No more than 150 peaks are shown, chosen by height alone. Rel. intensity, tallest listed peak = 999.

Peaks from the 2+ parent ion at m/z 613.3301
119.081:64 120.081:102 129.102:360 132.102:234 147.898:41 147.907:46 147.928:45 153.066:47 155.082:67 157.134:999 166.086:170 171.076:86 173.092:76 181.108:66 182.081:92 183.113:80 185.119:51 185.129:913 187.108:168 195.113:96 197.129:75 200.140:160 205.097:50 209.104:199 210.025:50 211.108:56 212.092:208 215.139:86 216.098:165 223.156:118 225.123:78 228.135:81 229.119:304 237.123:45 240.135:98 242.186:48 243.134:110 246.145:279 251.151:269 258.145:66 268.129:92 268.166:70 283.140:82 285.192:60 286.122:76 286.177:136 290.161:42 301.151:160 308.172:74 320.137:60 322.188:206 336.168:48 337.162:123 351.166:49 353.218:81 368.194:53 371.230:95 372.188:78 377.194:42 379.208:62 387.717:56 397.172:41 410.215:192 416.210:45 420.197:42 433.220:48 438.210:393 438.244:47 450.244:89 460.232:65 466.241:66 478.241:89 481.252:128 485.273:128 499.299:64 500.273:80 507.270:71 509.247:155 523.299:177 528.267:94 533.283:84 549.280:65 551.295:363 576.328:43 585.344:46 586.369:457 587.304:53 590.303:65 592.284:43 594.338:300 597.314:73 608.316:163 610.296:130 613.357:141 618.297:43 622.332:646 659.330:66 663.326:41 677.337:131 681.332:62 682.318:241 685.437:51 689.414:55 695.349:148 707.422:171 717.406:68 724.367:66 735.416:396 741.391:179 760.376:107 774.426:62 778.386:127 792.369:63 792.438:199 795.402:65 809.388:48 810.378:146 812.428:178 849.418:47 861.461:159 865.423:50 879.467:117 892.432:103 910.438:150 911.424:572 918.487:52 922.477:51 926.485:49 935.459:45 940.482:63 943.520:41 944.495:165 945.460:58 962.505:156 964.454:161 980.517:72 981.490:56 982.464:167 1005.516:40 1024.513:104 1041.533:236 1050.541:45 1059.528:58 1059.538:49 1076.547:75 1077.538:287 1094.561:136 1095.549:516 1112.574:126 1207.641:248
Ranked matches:
1) LATQAHLGSTNL	confident
Modified residues: none
Chemical formula: C52H88N16O18
Calculated mass: 1224.6463 Da
Intensity explained: 46%
Bond coverage: 11 of 11
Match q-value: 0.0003
Species: Caenorhabditis elegans
Residues the ladder does not order: none
Ion assignments:
157.134,a2
185.129,b2
622.332,b6
1095.549,y11-NH3
735.416,b7
438.210,internal-TQAH
229.119,y2-NH3
594.338,a6
1077.538,b11-NH3
246.145,y2
1041.533,y10
132.102,y1
322.188,internal-AHL
792.438,b8
741.391,y7
812.428,y8
707.422,a7
301.151,internal-ATQ
861.461,b9-H2O
962.505,b10-H2O
286.177,b3
1094.561,b11
485.273,b5
1112.574,y11
337.162,internal-QAH
879.467,b9
1024.513,y10-NH3
240.135,internal-LGS-H2O
450.244,internal-QAHL
283.140,internal-ATQ-H2O
228.135,y2-H2O
372.188,internal-ATQA
1076.547,b11-H2O
308.172,internal-HLG
980.517,b10
268.166,b3-H2O
717.406,b7-H2O
724.367,y7-NH3
258.145,internal-LGS
795.402,y8-NH3
940.482,y9
774.426,b8-H2O
379.208,internal-AHLG
387.717,b8-H2O++
587.304,y6-NH3
922.477,y9-H2O
416.210,y4-H2O

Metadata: Taxonomy: Caenorhabditis elegans. The sample: strain: syp-4::ha(ie29); gfp::cosa-1(meIs8); genotype: HA-tagged SYP-4, GFP-tagged COSA-1; material: meiotic nuclei from germline; time: young adult (48 hours after L1); medium: peptone-enriched nematode growth medium with E. coli OP50; treatment: bait: anti-HA antibody (SYP-4::HA); extract: anti-HA immunoprecipitation, in-gel digestion. Digestion enzyme: chymotrypsin.